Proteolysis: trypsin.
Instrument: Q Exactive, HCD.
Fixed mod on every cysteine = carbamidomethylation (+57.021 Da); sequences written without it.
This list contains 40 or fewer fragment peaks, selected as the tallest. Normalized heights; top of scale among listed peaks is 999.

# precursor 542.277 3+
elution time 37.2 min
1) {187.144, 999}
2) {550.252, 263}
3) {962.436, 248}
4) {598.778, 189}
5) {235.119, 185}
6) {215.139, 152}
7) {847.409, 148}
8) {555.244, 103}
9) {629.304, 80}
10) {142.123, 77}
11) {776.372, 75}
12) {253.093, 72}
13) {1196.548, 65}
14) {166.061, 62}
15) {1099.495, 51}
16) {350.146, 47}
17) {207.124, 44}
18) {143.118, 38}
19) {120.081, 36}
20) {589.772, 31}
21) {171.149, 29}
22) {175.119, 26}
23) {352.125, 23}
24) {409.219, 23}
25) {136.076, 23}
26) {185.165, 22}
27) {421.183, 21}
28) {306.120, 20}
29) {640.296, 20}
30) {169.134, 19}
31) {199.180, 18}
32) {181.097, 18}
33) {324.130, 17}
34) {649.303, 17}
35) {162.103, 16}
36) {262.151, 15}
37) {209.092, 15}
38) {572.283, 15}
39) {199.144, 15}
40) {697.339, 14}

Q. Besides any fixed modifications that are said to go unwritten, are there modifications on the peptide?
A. No modification to report.

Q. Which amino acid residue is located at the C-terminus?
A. Arginine [R].

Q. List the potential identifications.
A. TIITPHDAFGYFSR - secure, 99%

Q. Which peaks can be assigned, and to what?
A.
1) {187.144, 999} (a2)
2) {550.252, 263} (y9 2+)
3) {962.436, 248} (y8)
4) {598.778, 189} (y10 2+)
5) {235.119, 185} (int(PH))
6) {215.139, 152} (b2)
7) {847.409, 148} (y7)
8) {555.244, 103} (n/a)
9) {629.304, 80} (y5)
10) {142.123, 77} (n/a)
11) {776.372, 75} (y6)
12) {253.093, 72} (int(HD))
13) {1196.548, 65} (y10)
14) {166.061, 62} (n/a)
15) {1099.495, 51} (y9)
16) {350.146, 47} (int(PHD))
17) {207.124, 44} (int(PH-CO))
18) {143.118, 38} (n/a)
19) {120.081, 36} (immonium F)
20) {589.772, 31} (y10-H2O 2+)
21) {171.149, 29} (n/a)
22) {175.119, 26} (y1)
23) {352.125, 23} (n/a)
24) {409.219, 23} (y3)
25) {136.076, 23} (immonium Y)
26) {185.165, 22} (n/a)
27) {421.183, 21} (int(PHDA))
28) {306.120, 20} (n/a)
29) {640.296, 20} (y11-H2O 2+)
30) {169.134, 19} (n/a)
31) {199.180, 18} (n/a)
32) {181.097, 18} (n/a)
33) {324.130, 17} (int(HDA))
34) {649.303, 17} (y11 2+)
35) {162.103, 16} (n/a)
36) {262.151, 15} (y2)
37) {209.092, 15} (n/a)
38) {572.283, 15} (y4)
39) {199.144, 15} (n/a)
40) {697.339, 14} (n/a)